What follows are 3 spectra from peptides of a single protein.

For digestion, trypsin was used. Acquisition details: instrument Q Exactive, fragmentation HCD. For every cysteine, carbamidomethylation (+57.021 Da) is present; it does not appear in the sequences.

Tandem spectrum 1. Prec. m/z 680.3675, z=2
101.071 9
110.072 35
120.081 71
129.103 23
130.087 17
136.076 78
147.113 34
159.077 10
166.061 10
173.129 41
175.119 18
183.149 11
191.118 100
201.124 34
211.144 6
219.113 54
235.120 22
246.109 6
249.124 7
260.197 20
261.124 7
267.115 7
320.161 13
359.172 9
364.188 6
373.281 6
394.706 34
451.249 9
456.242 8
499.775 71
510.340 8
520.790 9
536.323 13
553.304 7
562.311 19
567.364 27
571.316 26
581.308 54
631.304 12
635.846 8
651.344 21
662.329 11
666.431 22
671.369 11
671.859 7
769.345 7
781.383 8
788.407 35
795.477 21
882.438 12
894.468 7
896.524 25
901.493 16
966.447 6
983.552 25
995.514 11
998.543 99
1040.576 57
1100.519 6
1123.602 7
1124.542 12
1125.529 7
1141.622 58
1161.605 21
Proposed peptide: AFTGSTEVGHLIK (99%)
Interpreted peaks:
101.071 9 n/a
110.072 35 H immonium
120.081 71 F immonium
129.103 23 y(1)-H2O
130.087 17 y(1)-NH3
136.076 78 n/a
147.113 34 y(1)
159.077 10 int TG
166.061 10 n/a
173.129 41 n/a
175.119 18 n/a
183.149 11 n/a
191.118 100 a(2)
201.124 34 n/a
211.144 6 n/a
219.113 54 b(2)
235.120 22 n/a
246.109 6 int TGS
249.124 7 int FT
260.197 20 y(2)
261.124 7 n/a
267.115 7 n/a
320.161 13 b(3)
359.172 9 b(4)-H2O
364.188 6 n/a
373.281 6 y(3)
394.706 34 n/a
451.249 9 n/a
456.242 8 n/a
499.775 71 n/a
510.340 8 y(4)
520.790 9 y(10)²⁺
536.323 13 n/a
553.304 7 n/a
562.311 19 y(11)-H2O²⁺
567.364 27 y(5)
571.316 26 y(11)²⁺
581.308 54 n/a
631.304 12 n/a
635.846 8 y(12)-H2O²⁺
651.344 21 n/a
662.329 11 n/a
666.431 22 y(6)
671.369 11 parent-H2O²⁺
671.859 7 parent-NH3²⁺
769.345 7 n/a
781.383 8 n/a
788.407 35 n/a
795.477 21 y(7)
882.438 12 n/a
894.468 7 n/a
896.524 25 y(8)
901.493 16 n/a
966.447 6 n/a
983.552 25 y(9)
995.514 11 n/a
998.543 99 n/a
1040.576 57 y(10)
1100.519 6 n/a
1123.602 7 y(11)-H2O
1124.542 12 n/a
1125.529 7 n/a
1141.622 58 y(11)
1161.605 21 n/a

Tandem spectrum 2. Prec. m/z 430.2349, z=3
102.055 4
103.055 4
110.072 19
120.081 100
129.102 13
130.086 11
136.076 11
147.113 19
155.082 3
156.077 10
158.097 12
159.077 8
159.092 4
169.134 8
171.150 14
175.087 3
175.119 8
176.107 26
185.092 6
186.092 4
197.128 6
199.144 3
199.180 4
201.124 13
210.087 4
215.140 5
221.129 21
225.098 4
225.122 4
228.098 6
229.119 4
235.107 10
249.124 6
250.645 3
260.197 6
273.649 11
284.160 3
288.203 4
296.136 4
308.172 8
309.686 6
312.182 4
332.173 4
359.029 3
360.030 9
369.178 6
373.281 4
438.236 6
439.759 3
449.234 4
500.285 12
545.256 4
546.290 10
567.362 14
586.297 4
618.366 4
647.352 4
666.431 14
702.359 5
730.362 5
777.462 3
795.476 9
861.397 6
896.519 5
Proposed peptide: FTGSTEVGHLIK (99%)
Interpreted peaks:
102.055 4 E immonium
103.055 4 n/a
110.072 19 H immonium
120.081 100 F immonium
129.102 13 y(1)-H2O
130.086 11 y(1)-NH3
136.076 11 n/a
147.113 19 y(1)
155.082 3 n/a
156.077 10 n/a
158.097 12 n/a
159.077 8 int TG
159.092 4 n/a
169.134 8 n/a
171.150 14 n/a
175.087 3 n/a
175.119 8 n/a
176.107 26 n/a
185.092 6 n/a
186.092 4 n/a
197.128 6 n/a
199.144 3 n/a
199.180 4 n/a
201.124 13 int EV-CO
210.087 4 n/a
215.140 5 n/a
221.129 21 a(2)
225.098 4 n/a
225.122 4 n/a
228.098 6 n/a
229.119 4 int EV
235.107 10 n/a
249.124 6 b(2)
250.645 3 n/a
260.197 6 y(2)
273.649 11 n/a
284.160 3 n/a
288.203 4 n/a
296.136 4 n/a
308.172 8 int GHL
309.686 6 n/a
312.182 4 n/a
332.173 4 n/a
359.029 3 n/a
360.030 9 n/a
369.178 6 n/a
373.281 4 y(3)
438.236 6 n/a
439.759 3 y(8)-H2O²⁺
449.234 4 n/a
500.285 12 n/a
545.256 4 n/a
546.290 10 n/a
567.362 14 y(5)
586.297 4 n/a
618.366 4 n/a
647.352 4 n/a
666.431 14 y(6)
702.359 5 n/a
730.362 5 n/a
777.462 3 y(7)-H2O
795.476 9 y(7)
861.397 6 n/a
896.519 5 y(8)

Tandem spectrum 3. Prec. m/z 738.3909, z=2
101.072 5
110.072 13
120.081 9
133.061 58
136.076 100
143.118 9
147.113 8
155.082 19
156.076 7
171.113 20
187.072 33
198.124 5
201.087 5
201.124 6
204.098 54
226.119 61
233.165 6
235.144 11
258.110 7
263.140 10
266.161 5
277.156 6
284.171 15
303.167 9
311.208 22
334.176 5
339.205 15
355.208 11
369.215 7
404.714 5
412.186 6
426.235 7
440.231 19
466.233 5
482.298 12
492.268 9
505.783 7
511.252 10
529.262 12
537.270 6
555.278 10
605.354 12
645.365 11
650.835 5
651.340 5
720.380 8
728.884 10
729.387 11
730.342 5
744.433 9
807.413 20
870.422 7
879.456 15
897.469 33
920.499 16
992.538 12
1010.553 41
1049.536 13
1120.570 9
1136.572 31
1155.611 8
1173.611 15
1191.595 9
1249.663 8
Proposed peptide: VAEQTPLSALYVAN (99%)
Interpreted peaks:
101.072 5 Q immonium
110.072 13 n/a
120.081 9 n/a
133.061 58 y(1)
136.076 100 Y immonium
143.118 9 a(2)
147.113 8 n/a
155.082 19 n/a
156.076 7 n/a
171.113 20 b(2)
187.072 33 y(2)-NH3
198.124 5 n/a
201.087 5 int AE
201.124 6 int LS
204.098 54 y(2)
226.119 61 n/a
233.165 6 n/a
235.144 11 int YV-CO
258.110 7 int EQ
263.140 10 int YV
266.161 5 n/a
277.156 6 int LY
284.171 15 n/a
303.167 9 y(3)
311.208 22 n/a
334.176 5 int YVA
339.205 15 n/a
355.208 11 n/a
369.215 7 int PLSA
404.714 5 n/a
412.186 6 n/a
426.235 7 n/a
440.231 19 n/a
466.233 5 y(4)
482.298 12 int PLSAL
492.268 9 n/a
505.783 7 n/a
511.252 10 b(5)-H2O
529.262 12 b(5)
537.270 6 n/a
555.278 10 n/a
605.354 12 n/a
645.365 11 int PLSALY
650.835 5 n/a
651.340 5 n/a
720.380 8 n/a
728.884 10 n/a
729.387 11 parent-H2O²⁺
730.342 5 n/a
744.433 9 n/a
807.413 20 n/a
870.422 7 n/a
879.456 15 b(9)-H2O
897.469 33 b(9)
920.499 16 n/a
992.538 12 b(10)-H2O
1010.553 41 b(10)
1049.536 13 n/a
1120.570 9 n/a
1136.572 31 n/a
1155.611 8 b(11)-H2O
1173.611 15 b(11)
1191.595 9 n/a
1249.663 8 n/a

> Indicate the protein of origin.
aldehyde dehydrogenase (NAD(+)) (ALDH2, A0A8V1ABW8, Gallus gallus).

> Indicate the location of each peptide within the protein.
VAEQTPLSALYVAN (278-291), AFTGSTEVGHLIK (327-339), FTGSTEVGHLIK (328-339).

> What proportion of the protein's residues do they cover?
A total of 27 of 585 residues (5%).